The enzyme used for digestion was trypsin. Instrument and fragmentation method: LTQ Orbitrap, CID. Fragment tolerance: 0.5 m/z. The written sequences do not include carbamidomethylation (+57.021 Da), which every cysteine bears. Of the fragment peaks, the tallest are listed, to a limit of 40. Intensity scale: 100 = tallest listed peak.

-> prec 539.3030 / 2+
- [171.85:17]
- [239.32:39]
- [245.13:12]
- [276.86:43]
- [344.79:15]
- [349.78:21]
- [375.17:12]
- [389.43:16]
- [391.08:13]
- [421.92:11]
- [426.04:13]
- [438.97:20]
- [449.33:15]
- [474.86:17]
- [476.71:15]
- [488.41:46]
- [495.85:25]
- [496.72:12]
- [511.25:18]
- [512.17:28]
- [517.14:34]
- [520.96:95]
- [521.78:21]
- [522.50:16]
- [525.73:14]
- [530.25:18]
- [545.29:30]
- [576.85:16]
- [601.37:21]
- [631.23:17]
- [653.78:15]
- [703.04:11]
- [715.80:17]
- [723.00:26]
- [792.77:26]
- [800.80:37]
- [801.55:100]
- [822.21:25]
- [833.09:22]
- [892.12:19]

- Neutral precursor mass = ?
  Evaluating 2 × (m/z − 1.00728) gives 1076.591 Da.

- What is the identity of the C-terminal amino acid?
  Arginine, R.

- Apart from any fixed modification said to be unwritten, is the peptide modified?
  Negative.

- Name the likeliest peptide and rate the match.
  YLAEIIEAR, 95%

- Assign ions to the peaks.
  - 375.17: y3
- 488.41: y4
- 530.25: parent-H2O^2
- 601.37: y5
- 801.55: y7

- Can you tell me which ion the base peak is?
  The peak at m/z 801.55 is assigned to y7, which represents the last 7 residues (AEIIEAR), charge 1+.

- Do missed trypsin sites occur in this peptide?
  No.

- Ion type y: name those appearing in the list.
  y3, y4, y5 and y7.